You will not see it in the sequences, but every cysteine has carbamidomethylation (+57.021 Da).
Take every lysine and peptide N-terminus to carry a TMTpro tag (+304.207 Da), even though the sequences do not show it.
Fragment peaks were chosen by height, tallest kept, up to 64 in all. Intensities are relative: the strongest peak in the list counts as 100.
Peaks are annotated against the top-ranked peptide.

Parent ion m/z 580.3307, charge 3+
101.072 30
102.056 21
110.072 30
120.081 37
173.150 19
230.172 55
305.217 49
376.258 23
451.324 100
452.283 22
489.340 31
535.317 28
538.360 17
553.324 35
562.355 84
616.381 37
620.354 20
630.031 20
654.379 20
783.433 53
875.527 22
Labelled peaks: y1 +K at 451.324, b1 +F at 452.283, b2 +T at 553.324, b3 +T at 654.379, b4 +E at 783.433, b2-H2O at 535.317, E immonium at 102.056, F immonium at 120.081, whole tag at 305.217
Interpretation: FTTELMNFK
Certainty: 0.99
Elemental formula: C68[13C]14H129N13[15N]4O21S | Calculated mass: 1737.9621 Da | Backbone bonds with an ion: 5 of 8 | Protein: Gamma-aminobutyric acid receptor subunit delta (Gabrd, P22933) | Protein's organism: Mus musculus | Observed mass: 1737.970 Da | Order not shown by the fragments: L5-F8

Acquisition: The analysed material came from Mus musculus. Recorded for this sample: material: medial prefrontal cortex. Proteins were cut into peptides with trypsin. The instrument was Orbitrap Fusion Lumos.